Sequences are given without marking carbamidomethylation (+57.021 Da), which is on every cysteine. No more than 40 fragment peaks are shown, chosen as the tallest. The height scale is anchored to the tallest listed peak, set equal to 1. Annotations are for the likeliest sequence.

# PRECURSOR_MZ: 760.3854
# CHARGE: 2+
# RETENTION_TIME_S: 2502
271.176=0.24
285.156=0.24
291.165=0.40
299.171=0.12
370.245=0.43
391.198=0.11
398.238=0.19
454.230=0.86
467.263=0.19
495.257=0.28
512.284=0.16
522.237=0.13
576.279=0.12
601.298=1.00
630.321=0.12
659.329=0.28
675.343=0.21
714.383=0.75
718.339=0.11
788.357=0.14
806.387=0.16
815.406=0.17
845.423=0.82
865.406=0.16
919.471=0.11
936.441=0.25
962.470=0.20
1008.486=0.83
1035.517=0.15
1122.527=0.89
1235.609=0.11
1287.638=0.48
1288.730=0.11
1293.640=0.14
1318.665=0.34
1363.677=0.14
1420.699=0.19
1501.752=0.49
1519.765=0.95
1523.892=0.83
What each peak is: 285.156 [b4]; 291.165 [y3]; 299.171 [GAGL internal]; 370.245 [a5]; 391.198 [LNY internal]; 398.238 [b5]; 454.230 [y4]; 495.257 [b6-NH3]; 512.284 [b6]; 522.237 [LNYM internal]; 601.298 [y5]; 675.343 [b7]; 714.383 [y6]; 806.387 [b8]; 845.423 [y7]; 919.471 [b9]; 1008.486 [y8]; 1122.527 [y9]; 1235.609 [y10]; 1363.677 [y12]; 1420.699 [y13]; 1519.765 [p]
What it could be: {"VGAGLNYMLFYSGK": "very high, 99%"}
Modified residues: none; Precursor mass error: +1.4 ppm; Species: Caulobacter vibrioides; Termini: one end was not made by the enzyme

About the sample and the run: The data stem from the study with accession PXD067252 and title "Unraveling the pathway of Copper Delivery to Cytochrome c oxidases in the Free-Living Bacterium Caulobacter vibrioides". Source species: Caulobacter vibrioides NA1000. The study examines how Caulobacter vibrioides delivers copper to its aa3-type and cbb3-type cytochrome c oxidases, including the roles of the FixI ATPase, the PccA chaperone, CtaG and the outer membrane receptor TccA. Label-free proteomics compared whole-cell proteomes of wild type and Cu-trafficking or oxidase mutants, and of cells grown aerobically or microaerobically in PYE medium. Sample conditions: strain: NA1000; material: whole cells. Proteolysis: trypsin. The mass spectrometer was timsTOF Pro.